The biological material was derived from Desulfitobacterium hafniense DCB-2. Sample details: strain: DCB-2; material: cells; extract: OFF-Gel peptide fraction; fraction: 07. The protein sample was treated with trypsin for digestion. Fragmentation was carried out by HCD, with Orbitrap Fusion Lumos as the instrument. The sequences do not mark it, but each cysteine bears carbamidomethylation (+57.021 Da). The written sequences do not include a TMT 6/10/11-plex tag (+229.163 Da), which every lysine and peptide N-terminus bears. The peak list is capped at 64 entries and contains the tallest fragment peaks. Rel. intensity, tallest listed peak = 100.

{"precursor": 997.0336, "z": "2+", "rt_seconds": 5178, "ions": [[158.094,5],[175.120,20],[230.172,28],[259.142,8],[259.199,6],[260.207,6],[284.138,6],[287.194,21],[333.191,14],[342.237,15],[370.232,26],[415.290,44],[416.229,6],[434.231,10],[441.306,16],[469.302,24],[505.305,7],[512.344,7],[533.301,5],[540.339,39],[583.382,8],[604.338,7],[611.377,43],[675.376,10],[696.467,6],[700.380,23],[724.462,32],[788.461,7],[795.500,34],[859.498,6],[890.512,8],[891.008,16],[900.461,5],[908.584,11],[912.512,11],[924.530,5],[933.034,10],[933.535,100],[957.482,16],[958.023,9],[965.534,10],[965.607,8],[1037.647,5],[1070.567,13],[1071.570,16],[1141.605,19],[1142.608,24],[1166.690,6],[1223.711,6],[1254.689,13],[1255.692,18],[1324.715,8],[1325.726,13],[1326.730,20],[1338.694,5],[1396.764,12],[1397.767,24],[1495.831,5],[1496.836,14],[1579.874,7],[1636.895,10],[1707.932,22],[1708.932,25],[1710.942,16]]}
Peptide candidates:
* GM[+15.9949]VAALALGAEGVQM[+15.9949]GTR [90%]
Modifications: oxidation on M2 and oxidation on M15; Elemental formula: C80[13C]4H146N23[15N]O27S2; Calculated monoisotopic mass: 1992.0335 Da; Intensity explained: 57%; Cleavages seen: 9 of 17; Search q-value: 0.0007; Source protein: Probable nitronate monooxygenase (Dhaf_3819, B8FRS5); Residues whose order the peaks leave open: L8-M15, G16-T17
Interpreted peaks:
- 158.094: y1-NH3
- 175.120: y1
- 230.172: cleaved tag
- 259.142: y2-NH3
- 259.199: a1
- 287.194: b1
- 333.191: y3
- 370.232: b2-CH4SO
- 416.229: y4-CH4SO
- 434.231: b2
- 469.302: b3-CH4SO
- 505.305: a3
- 533.301: b3
- 540.339: b4-CH4SO
- 604.338: b4
- 611.377: b5-CH4SO
- 675.376: b5
- 700.380: y7-CH4SO
- 724.462: b6-CH4SO
- 788.461: b6
- 795.500: b7-CH4SO
- 859.498: b7
- 900.461: y9-CH4SO
- 908.584: b8-CH4SO
- 957.482: y10-CH4SO
- 965.607: b9-CH4SO
- 1070.567: y11-CH4SO
- 1071.570: y11-CH4SO iso1
- 1141.605: y12-CH4SO
- 1142.608: y12-CH4SO iso1
- 1254.689: y13-CH4SO
- 1255.692: y13-CH4SO iso1
- 1325.726: y14-CH4SO
- 1326.730: y14-CH4SO iso1
- 1396.764: y15-CH4SO
- 1495.831: b14-H2O